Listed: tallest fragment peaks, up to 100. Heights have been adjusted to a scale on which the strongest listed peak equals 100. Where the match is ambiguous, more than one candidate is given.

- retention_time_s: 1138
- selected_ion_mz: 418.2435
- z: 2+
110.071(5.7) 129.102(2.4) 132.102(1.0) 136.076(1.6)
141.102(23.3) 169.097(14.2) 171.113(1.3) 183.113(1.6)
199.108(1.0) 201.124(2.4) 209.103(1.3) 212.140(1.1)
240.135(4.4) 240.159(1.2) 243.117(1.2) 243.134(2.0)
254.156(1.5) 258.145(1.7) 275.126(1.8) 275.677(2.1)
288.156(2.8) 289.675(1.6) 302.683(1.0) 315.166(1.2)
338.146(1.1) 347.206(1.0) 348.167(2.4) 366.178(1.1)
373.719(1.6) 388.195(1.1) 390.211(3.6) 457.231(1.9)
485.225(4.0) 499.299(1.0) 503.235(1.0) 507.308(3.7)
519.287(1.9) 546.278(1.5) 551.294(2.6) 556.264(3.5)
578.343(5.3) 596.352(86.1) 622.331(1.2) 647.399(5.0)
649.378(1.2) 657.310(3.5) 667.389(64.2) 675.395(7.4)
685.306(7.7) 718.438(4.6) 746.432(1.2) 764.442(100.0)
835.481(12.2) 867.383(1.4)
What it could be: {"APAARVPGP": 0.90, "PAAPGGPRL": 0.05}
More than one sequence is compatible with the scan.
Molecular formula: C37H62N12O10
Theoretical neutral mass: 834.4712 Da
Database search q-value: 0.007
Protein's organism: Homo sapiens
Neutral mass: 834.472 Da
Assignments (first sequence): 141.10: a2; 169.10: b2; 212.14: a3; 240.14: b3; 596.35: y6; 667.39: y7; 764.44: y8; 835.48: precursor

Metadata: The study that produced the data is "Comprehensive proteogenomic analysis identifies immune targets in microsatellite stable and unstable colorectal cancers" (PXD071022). The material is from Homo sapiens. The sample: material: primary tumor tissue (colon); clinical group: colorectal adenocarcinoma; extract: HLA class I peptides (W6/32 immunoprecipitation). Peptides analyzed as is, no protease digest. Instrument: Orbitrap Ascend.